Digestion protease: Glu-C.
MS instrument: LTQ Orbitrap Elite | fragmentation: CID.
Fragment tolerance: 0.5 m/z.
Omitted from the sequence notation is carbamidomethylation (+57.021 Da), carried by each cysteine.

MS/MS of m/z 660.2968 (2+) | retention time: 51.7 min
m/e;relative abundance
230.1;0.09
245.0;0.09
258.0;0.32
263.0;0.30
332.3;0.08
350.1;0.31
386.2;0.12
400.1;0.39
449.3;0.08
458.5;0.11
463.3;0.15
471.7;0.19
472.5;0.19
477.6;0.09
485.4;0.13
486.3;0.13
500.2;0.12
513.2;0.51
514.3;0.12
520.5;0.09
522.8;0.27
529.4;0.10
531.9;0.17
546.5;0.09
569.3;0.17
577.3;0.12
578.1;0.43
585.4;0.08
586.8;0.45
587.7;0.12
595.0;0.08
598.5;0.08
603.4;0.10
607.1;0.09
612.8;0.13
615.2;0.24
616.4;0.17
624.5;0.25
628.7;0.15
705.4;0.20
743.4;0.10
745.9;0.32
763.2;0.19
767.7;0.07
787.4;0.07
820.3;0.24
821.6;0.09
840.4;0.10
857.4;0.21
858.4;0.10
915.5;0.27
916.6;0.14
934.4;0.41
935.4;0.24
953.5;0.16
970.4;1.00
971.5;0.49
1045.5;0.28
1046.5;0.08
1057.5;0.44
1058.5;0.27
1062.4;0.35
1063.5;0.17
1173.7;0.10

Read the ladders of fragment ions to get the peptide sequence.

The precursor appears at m/z 660.2968 with charge 2+; its neutral mass is 1318.579 Da.

Reading the y ions from the C-terminus, with water plus a proton (19.018) as the start:
y2 263.0: +244.0 = tentatively D + E, or F + P, or L/I + M, or M(+15.99) + P, order unknown
y3 350.1: +87.1 = S
y4 463.3: +113.2 = L/I
y5 577.3: +114.0 = N
y6 705.4: +128.1 = K/Q
y7 820.3: +114.9 = D
y8 934.4: +114.1 = N
y9 1062.4: +128.0 = K/Q
From the last y ion up to MH+: 257.2 = tentatively A + W, or C(+57.02) + P, or E + K/Q, or R + T, order unknown

The b series goes from the N-terminus, and its starting value is a proton (1.007):
b2 258.0: +257.0 = tentatively A + W, or C(+57.02) + P, or E + K/Q, or R + T, order unknown
b3 386.2: +128.2 = K/Q
b4 500.2: +114.0 = N
b5 615.2: +115.0 = D
b6 743.4: +128.2 = K/Q
b7 857.4: +114.0 = N
b8 970.4: +113.0 = L/I
b9 1057.5: +87.1 = S
Spacing between the final b ion and MH+ minus water: 244.1 = tentatively D + E, or F + P, or L/I + M, or M(+15.99) + P, order unknown

Combined: [257.0](K/Q)ND(K/Q)NLS[244.0]. These steps give only the mass of each gap. L stands for leucine or isoleucine, which have the same mass.

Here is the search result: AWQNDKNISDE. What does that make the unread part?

- AW: calculated 257.116, observed 257.0
- DE: calculated 244.070, observed 244.0
Total: 1318.579 Da calculated, 1318.579 Da from the precursor.

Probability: 0.99
Peak assignments:
230.1 a2
245.0 y2-H2O
258.0 b2
263.0 y2
350.1 y3
386.2 b3
463.3 y4
500.2 b4
529.4 b9++
531.9 y9++
577.3 y5
586.8 b10++
615.2 b5
705.4 y6
743.4 b6
820.3 y7
857.4 b7
858.4 b7 13C
934.4 y8
935.4 y8 13C
953.5 b8-NH3
970.4 b8
971.5 b8 13C
1057.5 b9
1058.5 b9 13C
1062.4 y9
1063.5 y9 13C